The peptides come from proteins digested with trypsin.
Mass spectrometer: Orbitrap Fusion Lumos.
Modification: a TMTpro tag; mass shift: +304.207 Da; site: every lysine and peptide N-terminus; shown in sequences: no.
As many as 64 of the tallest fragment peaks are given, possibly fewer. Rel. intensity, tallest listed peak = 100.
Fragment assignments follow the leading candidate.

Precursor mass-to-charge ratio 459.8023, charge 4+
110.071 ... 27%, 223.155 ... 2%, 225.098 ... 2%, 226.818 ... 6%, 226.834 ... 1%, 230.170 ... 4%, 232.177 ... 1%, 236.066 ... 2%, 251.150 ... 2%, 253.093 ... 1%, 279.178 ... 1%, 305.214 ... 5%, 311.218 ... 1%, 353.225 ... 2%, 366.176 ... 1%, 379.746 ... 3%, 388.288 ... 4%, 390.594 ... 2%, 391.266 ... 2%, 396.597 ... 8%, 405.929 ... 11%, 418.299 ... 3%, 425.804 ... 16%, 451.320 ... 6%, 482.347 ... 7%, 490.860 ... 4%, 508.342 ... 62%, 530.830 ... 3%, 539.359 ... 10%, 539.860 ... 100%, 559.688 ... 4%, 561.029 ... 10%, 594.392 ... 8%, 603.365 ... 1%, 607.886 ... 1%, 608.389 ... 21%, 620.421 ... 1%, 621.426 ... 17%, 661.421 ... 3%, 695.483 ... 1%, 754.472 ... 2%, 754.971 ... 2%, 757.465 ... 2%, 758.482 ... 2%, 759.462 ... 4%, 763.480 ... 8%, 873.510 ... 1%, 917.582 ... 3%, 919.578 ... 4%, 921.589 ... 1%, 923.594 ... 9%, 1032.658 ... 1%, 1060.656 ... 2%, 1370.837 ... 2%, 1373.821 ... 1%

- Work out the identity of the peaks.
  110.071 -> imm H, 223.155 -> internal-HL-CO, 225.098 -> internal-DH-CO, 251.150 -> internal-HL, 253.093 -> internal-DH, 305.214 -> tag ion, 311.218 -> y3++, 366.176 -> internal-LDH, 379.746 -> y4++, 405.929 -> b5+++, 418.299 -> b1, 425.804 -> b2++, 451.320 -> y1, 482.347 -> b3++, 508.342 -> y2, 539.860 -> b4++, 608.389 -> b5++, 621.426 -> y3, 661.421 -> internal-KLD, 758.482 -> y4, 873.510 -> y5

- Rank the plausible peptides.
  {"LKLDHLGK": "near certain, 99%"}

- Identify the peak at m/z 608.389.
  m/z 608.389 represents b5++, namely the first 5 residues (LKLDH), charge 2+.

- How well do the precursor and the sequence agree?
  The deviation from the calculated m/z of 459.8026 is -0.7 ppm.

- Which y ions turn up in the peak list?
  y1, y2, y3, y4 and y5.